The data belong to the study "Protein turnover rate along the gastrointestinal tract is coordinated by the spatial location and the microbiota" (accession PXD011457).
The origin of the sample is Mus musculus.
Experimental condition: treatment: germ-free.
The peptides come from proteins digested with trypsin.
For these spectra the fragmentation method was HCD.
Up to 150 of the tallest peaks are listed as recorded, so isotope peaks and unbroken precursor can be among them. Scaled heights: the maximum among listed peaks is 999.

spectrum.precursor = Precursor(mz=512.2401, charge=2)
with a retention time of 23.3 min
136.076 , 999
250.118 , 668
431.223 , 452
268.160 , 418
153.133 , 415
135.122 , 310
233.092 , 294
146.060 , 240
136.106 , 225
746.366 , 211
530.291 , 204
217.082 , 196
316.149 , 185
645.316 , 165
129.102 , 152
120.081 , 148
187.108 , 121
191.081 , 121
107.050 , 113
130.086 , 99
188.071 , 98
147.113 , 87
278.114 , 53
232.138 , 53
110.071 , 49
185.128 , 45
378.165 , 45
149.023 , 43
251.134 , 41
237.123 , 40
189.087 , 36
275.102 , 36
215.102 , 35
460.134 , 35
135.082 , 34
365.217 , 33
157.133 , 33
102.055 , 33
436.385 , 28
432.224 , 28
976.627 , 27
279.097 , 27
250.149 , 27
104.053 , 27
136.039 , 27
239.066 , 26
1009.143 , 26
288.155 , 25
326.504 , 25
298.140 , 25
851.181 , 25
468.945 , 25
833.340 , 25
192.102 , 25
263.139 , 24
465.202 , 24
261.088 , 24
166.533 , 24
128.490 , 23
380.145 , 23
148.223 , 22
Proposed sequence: NYTDVYDK[Label:13C(6)]
Estimated probability: 99%
Matched intensity: 69%
Bonds covered: 6 of 7
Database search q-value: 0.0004
Protein: Guanine deaminase (Gda, Q9R111)
Marked peaks: 136.08 (Y immonium); 250.12 (a2); 431.22 (y3); 268.16 (y2); 153.13 (y1); 135.12 (y1-H2O); 136.11 (y1-NH3); 746.37 (y6); 530.29 (y4); 217.08 (int(TD)); 316.15 (int(TDV)); 645.32 (y5); 187.11 (int(DV-CO)); 278.11 (b2); 378.17 (int(DVY)); 251.13 (y2-NH3); 189.09 (int(TD-CO)); 215.10 (int(DV)); 432.22 (y3+i); 279.10 (int(YD)); 250.15 (y2-H2O); 298.14 (int(TDV-H2O)); 263.14 (int(VY)); 261.09 (b2-NH3); 380.15 (int(YTD))